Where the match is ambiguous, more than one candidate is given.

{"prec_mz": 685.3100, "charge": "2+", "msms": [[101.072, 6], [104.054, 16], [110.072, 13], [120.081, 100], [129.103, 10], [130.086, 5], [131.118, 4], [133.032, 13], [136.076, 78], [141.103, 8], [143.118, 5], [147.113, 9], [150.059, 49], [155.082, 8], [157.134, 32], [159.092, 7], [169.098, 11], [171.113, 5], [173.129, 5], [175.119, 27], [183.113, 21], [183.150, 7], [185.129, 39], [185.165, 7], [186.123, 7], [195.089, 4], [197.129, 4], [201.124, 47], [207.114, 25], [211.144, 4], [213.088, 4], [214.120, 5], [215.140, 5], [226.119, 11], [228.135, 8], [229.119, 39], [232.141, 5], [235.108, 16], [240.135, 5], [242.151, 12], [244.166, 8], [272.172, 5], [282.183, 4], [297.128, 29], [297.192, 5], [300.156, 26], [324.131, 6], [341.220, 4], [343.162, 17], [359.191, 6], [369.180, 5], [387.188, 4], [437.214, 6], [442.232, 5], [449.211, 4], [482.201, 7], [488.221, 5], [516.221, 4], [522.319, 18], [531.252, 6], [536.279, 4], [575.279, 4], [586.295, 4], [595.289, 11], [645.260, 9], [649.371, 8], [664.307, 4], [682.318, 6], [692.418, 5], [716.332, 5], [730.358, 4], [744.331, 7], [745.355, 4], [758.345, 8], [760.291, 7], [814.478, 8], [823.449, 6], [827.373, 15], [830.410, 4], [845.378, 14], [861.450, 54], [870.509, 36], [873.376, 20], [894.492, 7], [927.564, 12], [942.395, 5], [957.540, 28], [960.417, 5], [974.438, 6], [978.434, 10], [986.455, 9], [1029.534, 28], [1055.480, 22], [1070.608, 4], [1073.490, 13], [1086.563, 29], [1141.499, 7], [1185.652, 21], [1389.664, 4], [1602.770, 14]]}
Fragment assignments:
104.054 imm(M)
110.072 imm(H)
120.081 imm(F)
136.076 imm(Y)
150.059 y1
201.124 a2
229.119 b2
297.128 y2
324.131 int. GHE
437.214 int. GHEL
716.332 a7
744.331 b7
845.378 a8
873.376 b8
960.417 y9-H2O
978.434 y9
986.455 b9
1055.480 b10-H2O
1073.490 b10
1141.499 y10
Peptide call: LDYGTGHELSFM
Confidence in the match: very strong, 99%
Competing matches: n/a
Calculated mass: 1368.6020 Da; Error: +2.5 ppm; Share of listed intensity explained: 37%; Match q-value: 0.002; Taxon: Sordaria macrospora; Order not fixed by the main ion series: L1-D2, G4-H7

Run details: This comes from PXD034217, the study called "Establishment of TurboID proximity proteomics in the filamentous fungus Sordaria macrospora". This sample is of Sordaria macrospora origin. Sample conditions: material: mycelium; medium: Sordaria Westergaard's medium with 50 nM biotin and 40 mg/L arginine; time: 4 days growth; treatment: biotin boost 10 µM, 30 min; extract: biotin affinity purification (Strep-Tactin). Digested with trypsin. The instrument was Q Exactive HF. Multiply charged fragments may be listed at their singly charged m/z, since the data were charge-deconvoluted.